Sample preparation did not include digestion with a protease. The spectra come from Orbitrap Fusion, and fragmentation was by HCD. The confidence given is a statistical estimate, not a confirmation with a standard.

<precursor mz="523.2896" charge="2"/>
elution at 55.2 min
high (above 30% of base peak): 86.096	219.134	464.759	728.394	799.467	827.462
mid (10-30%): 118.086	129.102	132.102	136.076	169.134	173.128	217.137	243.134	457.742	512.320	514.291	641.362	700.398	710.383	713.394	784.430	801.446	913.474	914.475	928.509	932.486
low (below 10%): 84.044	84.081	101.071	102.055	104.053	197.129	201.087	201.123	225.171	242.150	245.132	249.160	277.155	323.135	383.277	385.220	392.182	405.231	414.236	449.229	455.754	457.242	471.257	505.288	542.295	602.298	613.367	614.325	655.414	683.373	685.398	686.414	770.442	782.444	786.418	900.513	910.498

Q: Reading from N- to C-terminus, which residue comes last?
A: L/I, leucine or isoleucine.

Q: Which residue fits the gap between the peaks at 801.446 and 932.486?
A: The peaks are 131.040 apart, matching methionine (M) with residue mass 131.040.

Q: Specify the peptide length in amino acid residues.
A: Number of residues: 9.

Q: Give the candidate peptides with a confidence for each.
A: IMDNKLAQI [almost certain, 99%]

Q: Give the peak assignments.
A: {"immonium Q-NH3": 84.04, "immonium K-NH3": 84.08, "immonium L/I": 86.10, "immonium Q": 101.07, "immonium M": 104.05, "y1": 132.10, "a2": 217.14, "y2-H2O": 242.15, "y2-NH3": 243.13, "b2": 245.13, "b8-NH3 2+": 449.23, "b8 2+": 457.74, "internal DNKL": 471.26, "b5": 602.30, "y6": 686.41, "b7": 786.42, "y7": 801.45, "b8": 914.48, "y8": 932.49}
Probably co-isolated: RLIEESVTV (2+), giving y1 118.09, y2 219.13, b3 383.28, b4 512.32, b5 641.36, b6 728.39, b7 827.46, b8 928.51